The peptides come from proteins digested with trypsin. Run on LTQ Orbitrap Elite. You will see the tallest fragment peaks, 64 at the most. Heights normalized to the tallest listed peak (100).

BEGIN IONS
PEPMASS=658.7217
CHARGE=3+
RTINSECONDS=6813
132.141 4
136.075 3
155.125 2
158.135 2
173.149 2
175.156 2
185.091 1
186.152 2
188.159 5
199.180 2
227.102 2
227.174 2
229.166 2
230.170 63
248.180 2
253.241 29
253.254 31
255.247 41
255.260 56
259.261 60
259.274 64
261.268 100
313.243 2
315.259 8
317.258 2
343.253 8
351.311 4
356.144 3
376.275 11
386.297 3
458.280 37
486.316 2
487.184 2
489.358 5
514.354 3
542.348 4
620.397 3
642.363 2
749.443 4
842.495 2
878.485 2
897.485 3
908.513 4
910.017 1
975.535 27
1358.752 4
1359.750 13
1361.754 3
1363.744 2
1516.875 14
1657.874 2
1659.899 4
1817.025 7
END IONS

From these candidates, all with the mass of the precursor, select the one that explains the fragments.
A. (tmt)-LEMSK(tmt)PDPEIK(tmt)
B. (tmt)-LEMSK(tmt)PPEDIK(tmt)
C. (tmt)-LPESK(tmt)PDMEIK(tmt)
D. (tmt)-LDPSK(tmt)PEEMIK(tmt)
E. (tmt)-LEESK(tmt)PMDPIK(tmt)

Chosen: D ((tmt)-LDPSK(tmt)PEEMIK(tmt)). Matched ions (b and y): 3 for A, 3 for B, 4 for C, 10 for D and 3 for E.

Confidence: 99%
Fragment assignments:
  230.170 cleaved tag
  315.259 a1
  343.253 b1
  376.275 y1
  458.280 b2
  489.358 y2
  620.397 y3
  642.363 b4
  749.443 y4
  878.485 y5
  975.535 y6
  1516.875 y9